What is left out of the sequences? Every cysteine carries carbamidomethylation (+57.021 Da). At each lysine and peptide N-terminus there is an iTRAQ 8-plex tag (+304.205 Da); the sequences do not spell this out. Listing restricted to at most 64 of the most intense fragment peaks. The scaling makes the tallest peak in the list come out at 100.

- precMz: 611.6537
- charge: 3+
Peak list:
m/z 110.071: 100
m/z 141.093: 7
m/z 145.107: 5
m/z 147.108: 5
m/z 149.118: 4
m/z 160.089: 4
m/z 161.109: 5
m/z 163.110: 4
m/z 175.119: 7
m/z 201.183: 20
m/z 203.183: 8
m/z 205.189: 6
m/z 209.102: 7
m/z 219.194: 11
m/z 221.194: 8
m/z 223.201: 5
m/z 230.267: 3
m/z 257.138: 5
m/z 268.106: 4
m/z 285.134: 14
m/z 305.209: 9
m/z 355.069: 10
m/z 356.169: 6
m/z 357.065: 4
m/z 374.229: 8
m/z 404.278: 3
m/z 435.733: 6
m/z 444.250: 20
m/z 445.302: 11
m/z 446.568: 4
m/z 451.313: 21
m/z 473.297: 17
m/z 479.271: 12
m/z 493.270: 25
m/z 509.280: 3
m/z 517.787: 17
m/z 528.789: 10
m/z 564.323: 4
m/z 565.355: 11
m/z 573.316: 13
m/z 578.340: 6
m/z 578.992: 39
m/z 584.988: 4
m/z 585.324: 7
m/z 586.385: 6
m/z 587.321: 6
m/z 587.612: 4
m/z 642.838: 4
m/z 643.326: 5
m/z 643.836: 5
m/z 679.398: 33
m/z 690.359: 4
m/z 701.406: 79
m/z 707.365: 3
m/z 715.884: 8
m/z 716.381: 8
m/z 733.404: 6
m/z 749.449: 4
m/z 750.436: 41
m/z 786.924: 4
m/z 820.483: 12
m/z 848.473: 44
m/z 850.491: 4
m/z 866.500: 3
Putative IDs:
#1 S(ph)VLDFHANNK | 0.99
PTMs: phosphorylation on S1; Calculated monoisotopic mass: 1831.9443 Da; Intensity explained: 66%; Backbone bonds with an ion: 6 of 9; Precursor neutral mass: 1831.939 Da; Stretches of unproven order: S1-D4
Matched peaks:
* 110.071 = imm H
* 209.102 = internal HA
* 257.138 = internal FH-CO
* 285.134 = internal FH
* 305.209 = tag ion
* 356.169 = internal FHA
* 435.733 = y5-NH3++
* 444.250 = y5++
* 451.313 = y1
* 473.297 = b2-H3PO4
* 493.270 = b6-H3PO4++
* 517.787 = y6++
* 528.789 = b7-H3PO4++
* 565.355 = y2
* 578.992 = parent-H3PO4+++
* 586.385 = b3-H3PO4
* 642.838 = b9-H3PO4++
* 679.398 = y3
* 701.406 = b4-H3PO4
* 733.404 = y4-NH3
* 750.436 = y4
* 848.473 = b5-H3PO4

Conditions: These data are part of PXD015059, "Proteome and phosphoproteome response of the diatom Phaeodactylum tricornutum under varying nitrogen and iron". The sample was sourced from Phaeodactylum tricornutum. The diatom Phaeodactylum tricornutum was grown under varying iron levels over a diel cycle, or under short-term nitrogen changes with different nitrogen sources. The proteome and phosphoproteome were profiled with iTRAQ labelling to find phosphorylation changes tied to nutrient status. Analysis was carried out on LTQ Orbitrap Velos.